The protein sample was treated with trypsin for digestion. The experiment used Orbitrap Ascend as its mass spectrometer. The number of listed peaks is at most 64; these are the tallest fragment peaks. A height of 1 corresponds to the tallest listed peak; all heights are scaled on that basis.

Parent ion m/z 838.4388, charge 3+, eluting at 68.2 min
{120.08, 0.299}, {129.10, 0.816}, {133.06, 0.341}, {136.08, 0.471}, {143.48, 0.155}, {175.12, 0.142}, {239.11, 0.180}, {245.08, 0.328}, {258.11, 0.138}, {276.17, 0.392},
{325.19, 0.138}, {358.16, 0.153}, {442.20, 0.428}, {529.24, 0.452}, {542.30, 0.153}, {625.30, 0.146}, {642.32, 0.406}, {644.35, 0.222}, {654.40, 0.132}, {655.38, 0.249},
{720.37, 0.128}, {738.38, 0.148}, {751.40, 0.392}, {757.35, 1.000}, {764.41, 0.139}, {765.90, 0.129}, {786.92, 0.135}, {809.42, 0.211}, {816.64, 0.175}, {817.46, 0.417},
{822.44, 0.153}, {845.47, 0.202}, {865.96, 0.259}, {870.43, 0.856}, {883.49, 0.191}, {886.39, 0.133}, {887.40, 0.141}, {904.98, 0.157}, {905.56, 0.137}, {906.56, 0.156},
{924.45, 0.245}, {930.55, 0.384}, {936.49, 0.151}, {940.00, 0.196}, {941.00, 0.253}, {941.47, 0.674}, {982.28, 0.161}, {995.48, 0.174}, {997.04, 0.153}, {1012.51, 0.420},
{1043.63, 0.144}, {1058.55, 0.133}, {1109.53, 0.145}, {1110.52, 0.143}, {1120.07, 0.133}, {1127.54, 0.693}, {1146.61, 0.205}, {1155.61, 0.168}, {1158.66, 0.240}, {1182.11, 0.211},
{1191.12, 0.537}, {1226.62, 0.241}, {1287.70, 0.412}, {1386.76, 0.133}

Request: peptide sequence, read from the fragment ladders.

Given a precursor m/z of 838.4388 and a charge of 3+, the neutral mass equals 2512.295 Da.

The y series is read from the C-terminus and starts from water plus a proton (19.018):
y1 133.06: +114.04 = N
y 442.20: +309.14 = unidentified residues
y 529.24: +87.04 = S
y 642.32: +113.08 = L/I
y 757.35: +115.03 = D
y 870.43: +113.08 = L/I
y 941.47: +71.04 = A
y 1012.51: +71.04 = A
y 1127.54: +115.03 = D
Last y ion to MH+: 1385.76 = unidentified residues

b ions: N-terminus first, starting mass one proton (1.007):
b2 276.17: +275.16 = a gap (could be F + K, in either order)
b 654.40: +378.23 = unidentified residues
b 817.46: +163.06 = Y
b 930.55: +113.09 = L/I
b 1043.63: +113.08 = L/I
b 1158.66: +115.03 = D
b 1287.70: +129.04 = E
b 1386.76: +99.06 = V

Together the steps give {275.16}{378.23}YLLDEVDAALDLS{309.14}N, with each open stretch written as its mass. Any L could be I.

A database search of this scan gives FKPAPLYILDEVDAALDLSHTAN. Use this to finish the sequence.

FK weighs 275.163, for the gap of 275.16.
PAPL weighs 378.227, for the gap of 378.23.
HTA weighs 309.144, for the gap of 309.14.
Peptide mass: 2512.285 Da (calculated).

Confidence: 98%
Annotated peaks: 133.06 (y1), 442.20 (y4), 529.24 (y5), 642.32 (y6), 757.35 (y7), 870.43 (y8), 941.47 (y9), 1012.51 (y10), 1127.54 (y11), 276.17 (b2), 654.40 (b6), 817.46 (b7), 930.55 (b8), 1043.63 (b9), 1158.66 (b10), 1287.70 (b11), 644.35 (b11²⁺), 1386.76 (b12), 751.40 (b13²⁺), 786.92 (b14²⁺), 822.44 (b15²⁺), 936.49 (b17²⁺), 1155.61 (b21²⁺), 1191.12 (b22²⁺), 625.30 (y6-NH3), 924.45 (y9-NH3), 995.48 (y10-NH3), 1109.53 (y11-H2O), 1110.52 (y11-NH3), 1146.61 (b21-H2O²⁺), 1182.11 (b22-H2O²⁺), 239.11 (internal-HT), 245.08 (internal-DE), 258.11 (internal-DAA), 358.16 (internal-LDE), 542.30 (internal-PAPLY), 655.38 (internal-PAPLYI), 120.08 (imm. F), 136.08 (imm. Y)